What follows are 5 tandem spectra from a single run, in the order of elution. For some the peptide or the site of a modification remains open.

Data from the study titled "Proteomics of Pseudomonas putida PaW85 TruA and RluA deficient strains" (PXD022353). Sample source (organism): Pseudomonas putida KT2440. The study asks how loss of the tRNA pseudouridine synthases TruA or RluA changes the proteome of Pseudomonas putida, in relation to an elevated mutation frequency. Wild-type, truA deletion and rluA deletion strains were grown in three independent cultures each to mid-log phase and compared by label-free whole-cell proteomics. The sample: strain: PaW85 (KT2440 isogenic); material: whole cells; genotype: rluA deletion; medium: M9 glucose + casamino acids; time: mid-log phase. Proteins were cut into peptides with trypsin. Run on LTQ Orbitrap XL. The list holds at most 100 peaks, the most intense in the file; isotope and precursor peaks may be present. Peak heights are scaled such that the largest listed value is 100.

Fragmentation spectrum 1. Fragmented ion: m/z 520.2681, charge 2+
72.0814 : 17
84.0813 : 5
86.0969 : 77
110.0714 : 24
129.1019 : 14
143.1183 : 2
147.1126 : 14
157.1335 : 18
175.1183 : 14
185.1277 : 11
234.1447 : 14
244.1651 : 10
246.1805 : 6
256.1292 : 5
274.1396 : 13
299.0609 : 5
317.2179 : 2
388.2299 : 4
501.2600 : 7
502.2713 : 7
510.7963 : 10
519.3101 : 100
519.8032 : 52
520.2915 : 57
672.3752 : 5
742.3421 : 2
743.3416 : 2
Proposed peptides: none found

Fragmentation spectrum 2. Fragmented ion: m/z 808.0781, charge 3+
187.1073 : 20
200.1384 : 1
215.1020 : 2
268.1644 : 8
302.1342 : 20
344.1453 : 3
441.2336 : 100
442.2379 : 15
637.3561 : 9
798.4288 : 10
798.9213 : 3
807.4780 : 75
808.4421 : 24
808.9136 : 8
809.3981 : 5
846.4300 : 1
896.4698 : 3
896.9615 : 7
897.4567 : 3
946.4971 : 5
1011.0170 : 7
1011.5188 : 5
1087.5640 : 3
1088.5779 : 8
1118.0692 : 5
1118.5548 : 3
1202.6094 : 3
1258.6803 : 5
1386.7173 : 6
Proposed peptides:
- SVDVEVTSAFALDQEQQDKLAK picked at isotope +1, 90%
Monoisotopic mass: 2420.2071 Da
Cleavages seen: 9 of 21
Order not shown by the fragments: S1-V2, S8-F10, A11-L12, Q14-K22
Peak labels: b2 (187.1073) | y2-H2O (200.1384) | b3 (302.1342) | internal DVE (344.1453) | y15^2 (846.4300) | y16^2 (896.9615) | y16^2 M+1 (897.4567) | y17^2 (946.4971) | y18^2 (1011.0170) | y18^2 M+1 (1011.5188) | y9 (1087.5640) | y20^2 (1118.0692) | y10 (1202.6094) | y12 (1386.7173)

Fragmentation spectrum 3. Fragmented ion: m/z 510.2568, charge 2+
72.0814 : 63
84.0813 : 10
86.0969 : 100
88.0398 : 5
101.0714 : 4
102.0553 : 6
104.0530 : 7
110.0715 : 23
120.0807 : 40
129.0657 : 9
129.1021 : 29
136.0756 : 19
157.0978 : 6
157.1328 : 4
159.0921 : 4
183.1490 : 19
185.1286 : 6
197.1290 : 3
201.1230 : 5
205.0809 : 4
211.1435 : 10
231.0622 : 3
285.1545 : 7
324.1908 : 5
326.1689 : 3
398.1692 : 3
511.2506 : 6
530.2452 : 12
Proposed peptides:
- AGFTLPIDDA, 40%
Peak labels: imm(L/I) (86.0969) | imm(D) (88.0398) | a2 (101.0714) | imm(F) (120.0807) | b2 (129.0657) | internal LP-CO (183.1490) | y2 (205.0809) | internal LP (211.1435) | internal DD (231.0622) | internal PID (326.1689) | y5 (530.2452)

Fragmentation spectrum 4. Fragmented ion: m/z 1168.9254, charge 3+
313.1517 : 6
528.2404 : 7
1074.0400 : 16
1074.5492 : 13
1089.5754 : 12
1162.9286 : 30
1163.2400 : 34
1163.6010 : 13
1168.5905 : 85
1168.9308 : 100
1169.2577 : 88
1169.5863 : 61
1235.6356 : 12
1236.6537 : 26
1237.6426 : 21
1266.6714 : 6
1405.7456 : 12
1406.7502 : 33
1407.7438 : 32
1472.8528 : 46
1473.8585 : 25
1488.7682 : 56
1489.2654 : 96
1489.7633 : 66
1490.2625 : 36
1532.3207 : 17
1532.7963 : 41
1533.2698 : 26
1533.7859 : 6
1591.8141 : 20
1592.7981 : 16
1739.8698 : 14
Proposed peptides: no peptide assigned

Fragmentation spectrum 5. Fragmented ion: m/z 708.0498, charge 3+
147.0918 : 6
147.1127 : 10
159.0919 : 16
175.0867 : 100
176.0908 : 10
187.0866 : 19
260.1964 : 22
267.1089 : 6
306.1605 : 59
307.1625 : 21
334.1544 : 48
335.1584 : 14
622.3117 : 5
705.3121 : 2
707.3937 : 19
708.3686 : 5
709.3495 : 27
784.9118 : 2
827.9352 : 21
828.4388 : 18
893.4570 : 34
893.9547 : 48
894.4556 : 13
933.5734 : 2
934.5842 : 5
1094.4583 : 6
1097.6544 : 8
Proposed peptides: no peptide assigned